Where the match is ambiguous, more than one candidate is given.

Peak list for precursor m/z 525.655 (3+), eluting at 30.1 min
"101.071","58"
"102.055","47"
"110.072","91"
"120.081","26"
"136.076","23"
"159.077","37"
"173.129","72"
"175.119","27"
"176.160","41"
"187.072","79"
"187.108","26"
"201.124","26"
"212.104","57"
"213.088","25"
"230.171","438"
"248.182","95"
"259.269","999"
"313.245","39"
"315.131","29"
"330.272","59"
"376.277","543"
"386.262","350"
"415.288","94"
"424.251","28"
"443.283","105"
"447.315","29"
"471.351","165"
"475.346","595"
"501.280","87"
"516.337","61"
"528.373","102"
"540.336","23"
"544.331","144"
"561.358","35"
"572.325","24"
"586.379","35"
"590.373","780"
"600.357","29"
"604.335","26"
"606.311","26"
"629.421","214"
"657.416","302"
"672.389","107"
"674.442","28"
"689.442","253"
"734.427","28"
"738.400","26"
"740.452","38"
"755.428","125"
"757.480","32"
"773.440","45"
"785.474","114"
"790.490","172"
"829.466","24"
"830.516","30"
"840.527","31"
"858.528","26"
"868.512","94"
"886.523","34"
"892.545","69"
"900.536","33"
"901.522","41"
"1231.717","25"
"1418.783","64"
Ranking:
1. IK(tmt)GEQTVDVK(tmt) - 0.99
Modifications: a TMT 6/10/11-plex tag on K2 and a TMT 6/10/11-plex tag on K10
Share of listed intensity explained: 61%
Protein match: Putative efflux system component YhbJ (yhbJ, O31593)
Location: 88-97
Protein's organism: Bacillus subtilis
Measured neutral mass: 1573.943 Da
Interpreted peaks:
376.277: y1
475.346: y2
590.373: y3
689.442: y4
790.490: y5
471.351: b2
528.373: b3
657.416: b4
785.474: b5
886.523: b6
900.536: y6-H2O
901.522: y6-NH3
868.512: b6-H2O
629.421: a4
757.480: a5
858.528: a6
159.077: internal-GE-CO
173.129: internal-TV-CO
187.072: internal-GE
201.124: internal-TV
315.131: internal-GEQ
415.288: internal-K(tmt)G
544.331: internal-K(tmt)GE
672.389: internal-K(tmt)GEQ
101.071: Imm-Q
102.055: Imm-E
230.171: cleaved tag

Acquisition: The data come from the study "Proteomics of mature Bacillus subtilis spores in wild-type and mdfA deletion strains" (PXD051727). Taxonomy: Bacillus subtilis PY79. The sample: strain: PY79; material: mature spores; extract: high pH reversed-phase peptide fraction; fraction: 3. Digestion of the proteins employed trypsin. What were the spectra measured on? Orbitrap Fusion.